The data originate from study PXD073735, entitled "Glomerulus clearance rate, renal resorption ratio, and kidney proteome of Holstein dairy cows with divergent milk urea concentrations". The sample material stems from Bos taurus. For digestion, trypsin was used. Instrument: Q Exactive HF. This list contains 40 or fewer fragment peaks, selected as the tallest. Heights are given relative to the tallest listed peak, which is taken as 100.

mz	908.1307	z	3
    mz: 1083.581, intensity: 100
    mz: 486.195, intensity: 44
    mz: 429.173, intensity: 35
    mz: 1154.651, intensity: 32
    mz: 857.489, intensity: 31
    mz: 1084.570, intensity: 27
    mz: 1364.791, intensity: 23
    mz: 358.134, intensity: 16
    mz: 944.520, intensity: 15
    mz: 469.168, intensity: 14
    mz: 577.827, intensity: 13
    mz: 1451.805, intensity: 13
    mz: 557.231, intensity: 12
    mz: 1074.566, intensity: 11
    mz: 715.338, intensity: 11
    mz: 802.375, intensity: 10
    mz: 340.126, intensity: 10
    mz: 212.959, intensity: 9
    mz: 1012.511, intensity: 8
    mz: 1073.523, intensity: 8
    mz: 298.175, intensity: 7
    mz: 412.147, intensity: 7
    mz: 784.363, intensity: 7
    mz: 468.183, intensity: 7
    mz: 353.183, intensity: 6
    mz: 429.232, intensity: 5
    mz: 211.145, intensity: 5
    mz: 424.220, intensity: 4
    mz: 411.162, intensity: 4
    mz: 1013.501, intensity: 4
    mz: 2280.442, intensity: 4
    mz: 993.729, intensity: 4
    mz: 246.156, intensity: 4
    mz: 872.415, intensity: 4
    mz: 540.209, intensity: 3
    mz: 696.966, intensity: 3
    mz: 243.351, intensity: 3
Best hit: (+27.99)-NTNAGAPPGTAYQSPLPLSPGSLSAVAR - 35%; alternatively other - 65%
Measured neutral mass: 2721.370 Da
Fragment matches: {"y2": 246.156, "y9": 857.489, "y10": 944.520, "y12": 1154.651, "y12++": 577.827, "y14": 1364.791, "y15": 1451.805, "y22++": 1083.581, "b3": 358.134, "b4": 429.173, "b5": 486.195, "b6": 557.231, "y22-H2O++": 1074.566, "b3-H2O": 340.126, "b4-H2O": 411.162, "b4-NH3": 412.147, "b5-H2O": 468.183, "b5-NH3": 469.168, "b6-NH3": 540.209, "internal-PL": 211.145, "internal-SPL": 298.175, "internal-PPGT": 353.183, "internal-PPGTA": 424.220}